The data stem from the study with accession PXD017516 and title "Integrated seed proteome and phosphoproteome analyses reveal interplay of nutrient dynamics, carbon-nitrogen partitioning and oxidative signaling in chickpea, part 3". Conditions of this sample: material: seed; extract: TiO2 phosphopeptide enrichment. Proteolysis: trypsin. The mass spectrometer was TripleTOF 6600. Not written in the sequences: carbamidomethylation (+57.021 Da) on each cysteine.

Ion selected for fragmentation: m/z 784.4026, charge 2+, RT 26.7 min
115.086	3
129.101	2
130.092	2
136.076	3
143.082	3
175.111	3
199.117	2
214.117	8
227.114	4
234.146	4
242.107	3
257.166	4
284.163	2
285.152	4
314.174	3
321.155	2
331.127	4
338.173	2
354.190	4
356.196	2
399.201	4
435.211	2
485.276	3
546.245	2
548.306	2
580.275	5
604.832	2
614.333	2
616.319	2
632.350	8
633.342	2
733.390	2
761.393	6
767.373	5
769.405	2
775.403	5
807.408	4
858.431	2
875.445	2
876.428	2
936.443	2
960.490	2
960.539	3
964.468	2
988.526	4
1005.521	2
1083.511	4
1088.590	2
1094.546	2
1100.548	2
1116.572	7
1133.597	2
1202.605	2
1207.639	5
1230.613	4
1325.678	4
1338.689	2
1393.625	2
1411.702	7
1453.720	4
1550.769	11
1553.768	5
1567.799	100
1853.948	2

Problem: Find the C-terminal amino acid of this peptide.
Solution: Arginine (R)

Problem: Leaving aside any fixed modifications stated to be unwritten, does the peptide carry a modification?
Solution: Negative.

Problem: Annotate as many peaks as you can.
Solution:
  1567.799 prec
  632.350 b5
  1411.702 y11
  1116.572 b9
  761.393 b6
  775.403 prec-H2O++
  580.275 y4
  1083.511 y8
  1230.613 b10
  227.114 b2-NH3
  354.190 b3-H2O
  807.408 y6
  988.526 b8
  485.276 b4
  136.076 Y immonium
  733.390 a6
  321.155 y2-NH3
  875.445 b7
  936.443 y7
  614.333 b5-H2O

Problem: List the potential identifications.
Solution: RSQLFENLQNYR [99%]

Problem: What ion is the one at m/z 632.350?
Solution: The m/z 632.350 peak is b5, meaning the first 5 residues (RSQLF), charge 1+.